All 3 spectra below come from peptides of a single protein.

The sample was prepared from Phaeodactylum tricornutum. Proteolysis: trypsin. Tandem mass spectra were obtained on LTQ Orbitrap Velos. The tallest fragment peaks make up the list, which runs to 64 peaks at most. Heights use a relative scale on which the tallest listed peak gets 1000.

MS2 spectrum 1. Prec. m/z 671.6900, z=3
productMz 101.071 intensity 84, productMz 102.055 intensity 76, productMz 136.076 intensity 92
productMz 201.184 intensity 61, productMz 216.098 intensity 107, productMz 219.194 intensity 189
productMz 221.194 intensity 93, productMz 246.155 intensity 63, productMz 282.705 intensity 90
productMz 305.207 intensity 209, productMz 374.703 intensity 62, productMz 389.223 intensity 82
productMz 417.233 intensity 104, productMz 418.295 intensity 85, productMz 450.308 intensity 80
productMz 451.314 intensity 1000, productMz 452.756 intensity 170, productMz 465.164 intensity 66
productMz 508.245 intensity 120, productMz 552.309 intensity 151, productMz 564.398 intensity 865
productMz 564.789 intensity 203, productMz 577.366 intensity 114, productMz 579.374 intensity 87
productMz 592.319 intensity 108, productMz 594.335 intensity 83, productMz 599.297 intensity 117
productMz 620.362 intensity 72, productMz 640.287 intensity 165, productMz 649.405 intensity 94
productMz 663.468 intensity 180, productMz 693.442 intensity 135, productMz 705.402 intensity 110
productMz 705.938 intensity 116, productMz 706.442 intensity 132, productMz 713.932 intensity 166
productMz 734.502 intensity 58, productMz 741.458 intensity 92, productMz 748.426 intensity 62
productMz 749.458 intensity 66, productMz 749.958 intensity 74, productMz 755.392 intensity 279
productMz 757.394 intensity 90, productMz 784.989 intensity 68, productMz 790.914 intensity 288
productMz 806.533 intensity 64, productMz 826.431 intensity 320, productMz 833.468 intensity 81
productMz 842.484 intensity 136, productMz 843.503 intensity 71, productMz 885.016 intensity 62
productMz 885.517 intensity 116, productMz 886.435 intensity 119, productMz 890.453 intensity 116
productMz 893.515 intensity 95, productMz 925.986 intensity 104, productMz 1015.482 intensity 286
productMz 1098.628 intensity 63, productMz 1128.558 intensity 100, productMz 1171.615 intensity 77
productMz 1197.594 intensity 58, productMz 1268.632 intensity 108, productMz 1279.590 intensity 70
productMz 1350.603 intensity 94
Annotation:
* 451.31 = y1
* 564.40 = y2
* 1015.48 = b6
* 663.47 = y3
* 886.44 = b5
* 885.52 = y5
* 1128.56 = b7
* 1350.60 = b9
* 136.08 = Y immonium
* 757.39 = b4
* 282.71 = y2(2+)
* 594.34 = b3
* 102.06 = E immonium
* 1279.59 = b8
* 465.16 = int. EIC[+47.9847]A
* 734.50 = y4
Peptide matches: {"[+304.2054]-STTYEEIC[+47.9847]AVIK[+304.2054]": "90%"}

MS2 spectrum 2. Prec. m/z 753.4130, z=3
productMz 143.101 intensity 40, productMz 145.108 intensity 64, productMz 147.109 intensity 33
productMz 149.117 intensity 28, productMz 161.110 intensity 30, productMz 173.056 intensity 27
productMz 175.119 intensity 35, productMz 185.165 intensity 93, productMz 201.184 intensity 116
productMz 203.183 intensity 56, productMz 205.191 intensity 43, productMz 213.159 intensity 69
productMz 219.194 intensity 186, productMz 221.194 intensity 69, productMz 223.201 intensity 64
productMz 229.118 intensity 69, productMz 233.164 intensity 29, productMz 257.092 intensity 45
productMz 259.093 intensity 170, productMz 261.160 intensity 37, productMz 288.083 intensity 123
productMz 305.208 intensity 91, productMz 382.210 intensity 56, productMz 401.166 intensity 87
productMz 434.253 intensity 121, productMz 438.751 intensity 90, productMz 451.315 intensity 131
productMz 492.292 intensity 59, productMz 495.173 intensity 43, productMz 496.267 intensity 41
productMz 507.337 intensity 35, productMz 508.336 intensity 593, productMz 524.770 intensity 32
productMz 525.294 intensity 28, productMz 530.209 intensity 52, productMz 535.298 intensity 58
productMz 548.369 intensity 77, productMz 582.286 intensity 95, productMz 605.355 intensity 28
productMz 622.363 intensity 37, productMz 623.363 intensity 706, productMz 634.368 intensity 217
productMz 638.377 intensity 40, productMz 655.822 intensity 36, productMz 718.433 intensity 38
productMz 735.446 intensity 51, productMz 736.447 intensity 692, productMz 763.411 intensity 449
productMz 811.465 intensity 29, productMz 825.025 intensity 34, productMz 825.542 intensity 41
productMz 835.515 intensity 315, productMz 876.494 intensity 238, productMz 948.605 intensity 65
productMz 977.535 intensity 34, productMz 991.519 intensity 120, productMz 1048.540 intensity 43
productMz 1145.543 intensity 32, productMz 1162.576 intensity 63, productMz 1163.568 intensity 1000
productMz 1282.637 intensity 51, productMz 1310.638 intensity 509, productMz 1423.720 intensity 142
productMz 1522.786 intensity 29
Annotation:
* 1163.57 = b8
* 623.36 = y3
* 736.45 = y4
* 508.34 = y2
* 1310.64 = b9
* 763.41 = b4
* 835.52 = y5
* 876.49 = b5
* 634.37 = b3
* 1423.72 = b10
* 451.32 = y1
* 288.08 = int. DGD
* 434.25 = b1
* 991.52 = b6
* 185.17 = int. LV-CO
* 401.17 = int. IDGD
* 229.12 = int. VE
* 213.16 = int. LV
* 948.61 = y6
* 535.30 = b2
* 1282.64 = a9
* 1048.54 = b7
* 718.43 = y4-H2O
* 261.16 = int. FL
* 1522.79 = b11
* 233.16 = int. FL-CO
* 605.36 = y3-H2O
* 173.06 = int. DG
Peptide matches: {"[+304.2054]-Q[+0.9840]TVEIDGDFLVLDGK[+304.2054]": "99%"}

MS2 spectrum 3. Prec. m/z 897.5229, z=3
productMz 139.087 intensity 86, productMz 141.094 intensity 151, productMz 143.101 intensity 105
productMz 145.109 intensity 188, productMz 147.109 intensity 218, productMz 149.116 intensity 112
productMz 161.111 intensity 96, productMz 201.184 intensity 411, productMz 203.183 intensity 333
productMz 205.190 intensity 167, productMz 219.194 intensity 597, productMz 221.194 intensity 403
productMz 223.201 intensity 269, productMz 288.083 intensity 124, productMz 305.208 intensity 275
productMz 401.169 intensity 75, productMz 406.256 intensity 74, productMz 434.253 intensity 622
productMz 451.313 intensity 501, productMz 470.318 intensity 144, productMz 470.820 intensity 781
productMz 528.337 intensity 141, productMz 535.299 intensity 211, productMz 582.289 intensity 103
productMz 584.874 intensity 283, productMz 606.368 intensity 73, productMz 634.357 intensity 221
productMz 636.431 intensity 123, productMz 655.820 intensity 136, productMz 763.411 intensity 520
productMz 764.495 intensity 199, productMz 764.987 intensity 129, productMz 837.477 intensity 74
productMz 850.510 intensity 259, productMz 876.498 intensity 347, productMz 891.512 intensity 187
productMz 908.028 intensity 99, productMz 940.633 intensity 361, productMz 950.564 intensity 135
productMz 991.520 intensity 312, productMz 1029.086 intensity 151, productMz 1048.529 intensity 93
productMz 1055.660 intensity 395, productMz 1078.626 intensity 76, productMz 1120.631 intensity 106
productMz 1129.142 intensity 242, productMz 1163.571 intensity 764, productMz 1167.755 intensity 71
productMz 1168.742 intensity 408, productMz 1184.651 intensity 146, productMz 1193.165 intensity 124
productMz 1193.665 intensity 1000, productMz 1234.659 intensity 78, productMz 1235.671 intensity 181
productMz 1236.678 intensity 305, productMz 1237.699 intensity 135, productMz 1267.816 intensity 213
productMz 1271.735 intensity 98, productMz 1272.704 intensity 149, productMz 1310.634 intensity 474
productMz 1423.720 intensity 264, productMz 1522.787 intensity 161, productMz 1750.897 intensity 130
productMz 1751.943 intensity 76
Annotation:
* 470.82 = y3(2+)
* 1163.57 = b8
* 434.25 = b1
* 763.41 = b4
* 451.31 = y1
* 1310.63 = b9
* 1168.74 = y5
* 1055.66 = y4
* 940.63 = y3
* 876.50 = b5
* 991.52 = b6
* 584.87 = y5(2+)
* 1423.72 = b10
* 850.51 = y10(2+)
* 1129.14 = y15(2+)
* 1267.82 = y6
* 535.30 = b2
* 764.50 = y8(2+)
* 891.51 = precursor-H2O(3+)
* 1522.79 = b11
* 1029.09 = y13(2+)
* 528.34 = y4(2+)
* 1750.90 = b13
* 288.08 = int. DGD
* 908.03 = y11(2+)
* 1048.53 = b7
* 1078.63 = y14(2+)
* 406.26 = a1
* 606.37 = a3
Peptide matches: {"[+304.2054]-Q[+0.9840]TVEIDGDFLVLDGK[+304.2054]K[+304.2054]": "99%"}

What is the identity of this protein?
Glyceraldehyde-3-phosphate dehydrogenase (GapC1, Q9M7R4).

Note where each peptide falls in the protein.
QTVEIDGDFLVLDGK (96-110), QTVEIDGDFLVLDGKK (96-111), STTYEEICAVIK (291-302).

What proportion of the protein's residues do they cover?
The peptides cover 28 of the 379 residues, i.e. 7%.